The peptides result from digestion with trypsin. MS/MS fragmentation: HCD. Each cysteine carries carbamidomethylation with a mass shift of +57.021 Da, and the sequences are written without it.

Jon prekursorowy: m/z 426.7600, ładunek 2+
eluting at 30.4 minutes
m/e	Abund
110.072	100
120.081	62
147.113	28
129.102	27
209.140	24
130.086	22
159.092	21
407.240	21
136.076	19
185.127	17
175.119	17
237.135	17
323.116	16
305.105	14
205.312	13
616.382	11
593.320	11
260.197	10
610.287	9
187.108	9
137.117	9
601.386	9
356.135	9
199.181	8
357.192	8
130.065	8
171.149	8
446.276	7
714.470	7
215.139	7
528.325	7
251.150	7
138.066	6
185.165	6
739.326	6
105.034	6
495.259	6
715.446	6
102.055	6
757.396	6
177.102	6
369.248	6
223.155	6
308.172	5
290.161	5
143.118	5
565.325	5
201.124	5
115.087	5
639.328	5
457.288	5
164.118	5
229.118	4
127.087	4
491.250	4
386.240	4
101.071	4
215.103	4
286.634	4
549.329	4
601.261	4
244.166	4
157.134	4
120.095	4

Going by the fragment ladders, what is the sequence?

Neutral mass 851.505 Da (precursor m/z 426.7600, 2+).

Here is the y series, read from the C-terminus and starting from water plus a proton (19.018):
y1 147.113: +128.095 = K
y2 260.197: +113.084 = L/I
y3 446.276: +186.079 = W
y5 616.382: +170.106 = possibly A + V, or G + L/I
y6 715.446: +99.064 = V
Remaining mass between the last y ion and MH+: 137.07 = H

b series (read from the N-terminus; start 1.007, a proton):
b2 237.135: +236.128 = possibly H + V
b3 308.172: +71.037 = A
b4 407.240: +99.068 = V
b5 593.320: +186.080 = W
What is left from the last b ion to MH+ less water: 241.18 = possibly K + L/I

The match is the peptide HVAVWLK. Its calculated mass is 851.502 Da. The steps do not tell L from I, so the letters chosen there are not shown by the ladders.

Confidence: 99%
Assignments: 110.07 (Imm-H) | 129.10 (y1-H2O) | 130.09 (y1-NH3) | 147.11 (y1) | 159.09 (Imm-W) | 209.14 (a2) | 237.14 (b2) | 260.20 (y2) | 290.16 (b3-H2O) | 308.17 (b3) | 357.19 (internal-AVW) | 407.24 (b4) | 446.28 (y3) | 565.33 (a5) | 593.32 (b5) | 616.38 (y5) | 715.45 (y6)